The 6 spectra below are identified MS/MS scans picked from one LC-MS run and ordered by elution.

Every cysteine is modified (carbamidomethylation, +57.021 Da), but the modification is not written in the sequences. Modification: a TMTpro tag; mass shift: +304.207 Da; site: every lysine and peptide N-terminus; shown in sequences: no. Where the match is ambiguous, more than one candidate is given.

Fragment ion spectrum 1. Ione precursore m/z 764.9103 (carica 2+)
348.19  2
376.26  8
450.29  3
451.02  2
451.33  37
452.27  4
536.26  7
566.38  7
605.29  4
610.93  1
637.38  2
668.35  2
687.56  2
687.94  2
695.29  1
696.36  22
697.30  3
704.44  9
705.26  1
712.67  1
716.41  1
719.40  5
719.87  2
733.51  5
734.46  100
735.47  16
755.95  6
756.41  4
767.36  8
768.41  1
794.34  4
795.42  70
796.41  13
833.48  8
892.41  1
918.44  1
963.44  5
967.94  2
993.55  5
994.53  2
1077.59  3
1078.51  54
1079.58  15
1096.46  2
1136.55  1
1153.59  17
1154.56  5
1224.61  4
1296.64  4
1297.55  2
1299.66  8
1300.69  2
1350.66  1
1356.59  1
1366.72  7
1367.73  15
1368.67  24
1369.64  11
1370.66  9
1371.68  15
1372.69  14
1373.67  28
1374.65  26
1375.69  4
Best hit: ACCVPADK
Confidence in the match: 0.99
Also possible: none close
Precursor error: +1.7 ppm | Matched intensity: 64%
Peaks accounted for: 451.33 = y1+ +K, 566.38 = y2+ +D, 637.38 = y3+ +A, 734.46 = y4+ +P, 833.48 = y5+ +V, 993.55 = y6+ +C, 1153.59 = y7+ +C, 376.26 = b1+ +A, 536.26 = b2+ +C, 696.36 = b3+ +C, 795.42 = b4+ +V, 892.41 = b5+ +P, 963.44 = b6+ +A, 1078.51 = b7+ +D, 716.41 = y4-H2O+, 668.35 = a3+, 767.36 = a4+, 755.95 = precursor-H2O++, 452.27 = y1+ iso1, 697.30 = b3+ iso1, 735.47 = y4+ iso1, 796.41 = b4+ iso1, 994.53 = y6+ iso1, 1079.58 = b7+ iso1, 1154.56 = y7+ iso1

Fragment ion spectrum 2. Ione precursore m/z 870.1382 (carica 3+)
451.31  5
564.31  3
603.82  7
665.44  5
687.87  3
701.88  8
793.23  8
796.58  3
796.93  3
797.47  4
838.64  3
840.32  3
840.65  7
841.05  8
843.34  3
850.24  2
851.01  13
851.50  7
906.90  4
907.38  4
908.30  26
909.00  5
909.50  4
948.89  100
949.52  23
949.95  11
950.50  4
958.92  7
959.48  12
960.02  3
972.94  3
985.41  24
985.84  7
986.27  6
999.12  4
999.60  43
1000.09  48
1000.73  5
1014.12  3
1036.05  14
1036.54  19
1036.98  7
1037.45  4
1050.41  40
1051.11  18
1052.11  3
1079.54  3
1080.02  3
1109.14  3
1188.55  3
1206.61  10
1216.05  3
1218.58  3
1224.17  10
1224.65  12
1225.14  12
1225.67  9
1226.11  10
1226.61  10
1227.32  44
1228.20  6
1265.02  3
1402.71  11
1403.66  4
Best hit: SGQSEDRQPLPGQQMTLK
Confidence in the match: 0.90
Also possible: none close
Precursor error: -0.3 ppm | Matched intensity: 19%
Peaks accounted for: 451.31 = y1+ +K, 564.31 = y2+ +L, 665.44 = y3+ +T, 796.58 = y4+ +M, 1206.61 = y8+, 603.82 = y8++, 851.01 = y12++, 1109.14 = y17++, 793.23 = b5+, 908.30 = b6+ +D, 1402.71 = b10+, 701.88 = b10++, 906.90 = b14++, 1079.54 = b17++ +MTL, 1188.55 = y8-H2O+, 1036.54 = a7+, 1403.66 = b10+ iso1

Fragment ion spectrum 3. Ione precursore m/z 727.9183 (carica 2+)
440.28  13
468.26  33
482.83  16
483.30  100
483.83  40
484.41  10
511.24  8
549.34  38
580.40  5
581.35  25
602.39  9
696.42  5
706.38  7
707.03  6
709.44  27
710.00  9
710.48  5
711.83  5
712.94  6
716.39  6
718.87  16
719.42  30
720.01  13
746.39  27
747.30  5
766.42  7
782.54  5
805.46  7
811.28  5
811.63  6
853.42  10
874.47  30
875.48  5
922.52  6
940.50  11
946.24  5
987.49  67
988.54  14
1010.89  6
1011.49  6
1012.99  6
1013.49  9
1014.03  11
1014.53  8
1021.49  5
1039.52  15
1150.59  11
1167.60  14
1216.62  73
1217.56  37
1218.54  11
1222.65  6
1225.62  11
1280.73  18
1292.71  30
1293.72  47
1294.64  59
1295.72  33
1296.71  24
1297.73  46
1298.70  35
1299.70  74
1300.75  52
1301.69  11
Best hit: YLQGSSVQLR
Confidence in the match: 0.99
Also possible: none close
Precursor error: +0.5 ppm | Matched intensity: 29%
Peaks accounted for: 602.39 = y5+, 746.39 = y7+ +GS, 874.47 = y8+ +Q, 987.49 = y9+ +L, 468.26 = b1+ +Y, 581.35 = b2+ +L, 709.44 = b3+ +Q, 766.42 = b4+ +G, 853.42 = b5+ +S, 940.50 = b6+ +S, 1039.52 = b7+ +V, 1167.60 = b8+ +Q, 1280.73 = b9+ +L, 922.52 = b6-H2O+, 1021.49 = b7-H2O+, 1150.59 = b8-NH3+, 440.28 = a1+, 1011.49 = a7+, 718.87 = precursor-H2O++, 747.30 = y7+ iso1, 875.48 = y8+ iso1, 988.54 = y9+ iso1

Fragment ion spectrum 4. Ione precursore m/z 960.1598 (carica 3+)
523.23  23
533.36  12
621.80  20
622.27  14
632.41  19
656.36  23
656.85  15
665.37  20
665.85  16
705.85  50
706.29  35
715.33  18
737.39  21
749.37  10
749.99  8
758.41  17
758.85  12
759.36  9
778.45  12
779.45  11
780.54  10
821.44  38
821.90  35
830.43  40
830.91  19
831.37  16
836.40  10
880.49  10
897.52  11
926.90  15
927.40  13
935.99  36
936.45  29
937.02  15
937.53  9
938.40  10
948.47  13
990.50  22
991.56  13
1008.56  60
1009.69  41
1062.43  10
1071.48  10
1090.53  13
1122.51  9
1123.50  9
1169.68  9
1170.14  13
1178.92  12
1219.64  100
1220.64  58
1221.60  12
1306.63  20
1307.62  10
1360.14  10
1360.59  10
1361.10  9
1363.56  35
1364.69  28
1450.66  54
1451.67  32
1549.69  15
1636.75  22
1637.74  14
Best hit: EVVFTQPHSVSGSPGQTVTISCTR
Confidence in the match: 0.99
Also possible: none close
Precursor error: -1.4 ppm | Matched intensity: 59%
Peaks accounted for: 523.23 = y4+, 737.39 = y6+ +TI, 836.40 = y7+ +V, 1122.51 = y10+ +GQT, 1219.64 = y11+ +P, 1306.63 = y12+ +S, 1363.56 = y13+ +G, 1450.66 = y14+ +S, 1549.69 = y15+ +V, 1636.75 = y16+ +S, 935.99 = y18++ +PH, 533.36 = b2+ +EV, 632.41 = b3+ +V, 880.49 = b5+ +FT, 1008.56 = b6+ +Q, 621.80 = b8++ +PH, 665.37 = b9++ +S, 758.41 = b11++ +VS, 830.43 = b13++ +GS, 1071.48 = b18++, 1178.92 = b20++ +TI, 821.44 = b13-H2O++, 1169.68 = b20-H2O++, 1009.69 = b6+ iso1, 1220.64 = y11+ iso1, 1307.62 = y12+ iso1, 1364.69 = y13+ iso1, 1451.67 = y14+ iso1, 1637.74 = y16+ iso1

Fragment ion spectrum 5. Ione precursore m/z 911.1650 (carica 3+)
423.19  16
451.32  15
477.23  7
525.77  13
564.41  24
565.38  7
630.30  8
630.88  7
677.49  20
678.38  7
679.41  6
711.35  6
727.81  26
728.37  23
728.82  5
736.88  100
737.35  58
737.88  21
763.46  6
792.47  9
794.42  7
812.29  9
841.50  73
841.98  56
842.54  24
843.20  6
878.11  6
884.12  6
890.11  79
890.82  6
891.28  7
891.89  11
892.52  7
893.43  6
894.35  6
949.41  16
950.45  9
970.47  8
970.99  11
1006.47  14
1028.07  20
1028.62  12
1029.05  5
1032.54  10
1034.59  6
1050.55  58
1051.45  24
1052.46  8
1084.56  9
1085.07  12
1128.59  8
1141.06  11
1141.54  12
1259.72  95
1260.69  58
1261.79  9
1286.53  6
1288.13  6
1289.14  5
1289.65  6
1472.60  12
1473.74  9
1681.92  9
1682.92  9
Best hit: GDSFTHTPPLDPQELDILK
Confidence in the match: 0.99
Also possible: none close
Precursor error: +0.2 ppm | Matched intensity: 61%
Peaks accounted for: 451.32 = y1+ +K, 564.41 = y2+ +L, 677.49 = y3+ +I, 792.47 = y4+ +D, 1034.59 = y6+ +EL, 1259.72 = y8+ +PQ, 630.30 = y8++, 1681.92 = y12+, 841.50 = y12++, 891.89 = y13++ +T, 1128.59 = y17++, 477.23 = b2+ +GD, 711.35 = b4+ +SF, 812.29 = b5+ +T, 949.41 = b6+ +H, 1050.55 = b7+ +T, 525.77 = b7++, 1472.60 = b11+, 736.88 = b11++, 970.47 = b15++, 1028.07 = b16++ +D, 1141.54 = b18++ +IL, 794.42 = b5-H2O+, 1032.54 = b7-H2O+, 727.81 = b11-H2O++, 1084.56 = b17++ or y16++, 565.38 = y2+ iso1, 678.38 = y3+ iso1, 950.45 = b6+ iso1, 1051.45 = b7+ iso1, 1260.69 = y8+ iso1, 1473.74 = b11+ iso1, 1682.92 = y12+ iso1

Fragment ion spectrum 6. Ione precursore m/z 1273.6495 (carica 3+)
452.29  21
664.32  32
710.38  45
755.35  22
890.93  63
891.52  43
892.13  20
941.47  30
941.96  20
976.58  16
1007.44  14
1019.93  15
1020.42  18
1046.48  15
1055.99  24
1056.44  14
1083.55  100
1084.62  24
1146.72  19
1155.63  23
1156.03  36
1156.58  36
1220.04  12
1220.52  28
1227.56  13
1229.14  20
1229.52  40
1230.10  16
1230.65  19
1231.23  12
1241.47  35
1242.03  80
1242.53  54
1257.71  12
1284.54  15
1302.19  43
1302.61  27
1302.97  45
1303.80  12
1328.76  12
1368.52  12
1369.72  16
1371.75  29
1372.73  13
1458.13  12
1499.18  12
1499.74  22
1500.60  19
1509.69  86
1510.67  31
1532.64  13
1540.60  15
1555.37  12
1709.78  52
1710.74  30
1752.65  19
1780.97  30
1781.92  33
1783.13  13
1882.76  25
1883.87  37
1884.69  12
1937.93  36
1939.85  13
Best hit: TCSLSGEQQDVSIDLTPLAQSGGSPYISDGK
Confidence in the match: 0.90
Also possible: none close
Precursor error: +2.3 ppm | Matched intensity: 48%
Peaks accounted for: 710.38 = y4+, 1083.55 = y7+ +PYI, 1227.56 = y9+ +GS, 1284.54 = y10+ +G, 1371.75 = y11+ +S, 1499.74 = y12+ +Q, 1780.97 = y15+ +PLA, 890.93 = y15++, 941.47 = y16++ +T, 1055.99 = y18++ +DL, 1156.03 = y20++ +SI, 1509.69 = b11+, 755.35 = b11++, 1709.78 = b13+ +SI, 1937.93 = b15+ +DL, 1020.42 = b16++ +T, 1368.52 = b24++, 1499.18 = b26++ +PY, 1555.37 = b27++ +I, 1046.48 = y18-H2O++, 1146.72 = y20-H2O++, 1084.62 = y7+ iso1, 1372.73 = y11+ iso1, 1500.60 = y12+ iso1, 1510.67 = b11+ iso1, 1710.74 = b13+ iso1, 1781.92 = y15+ iso1

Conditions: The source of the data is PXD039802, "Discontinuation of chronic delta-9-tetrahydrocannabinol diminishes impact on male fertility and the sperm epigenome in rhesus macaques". Sample from Macaca mulatta. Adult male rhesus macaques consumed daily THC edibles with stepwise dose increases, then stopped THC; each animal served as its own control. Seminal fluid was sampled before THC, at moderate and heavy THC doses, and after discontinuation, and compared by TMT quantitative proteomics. Sample conditions: run type: fraction series; material: seminal fluid; mixed conditions: pre-THC, moderate THC, heavy THC and post-discontinuation samples plus pooled reference. The proteins were cleaved with trypsin. Acquisition instrument: Orbitrap Fusion. MS2 resolution: low (0.5 m/z tolerance).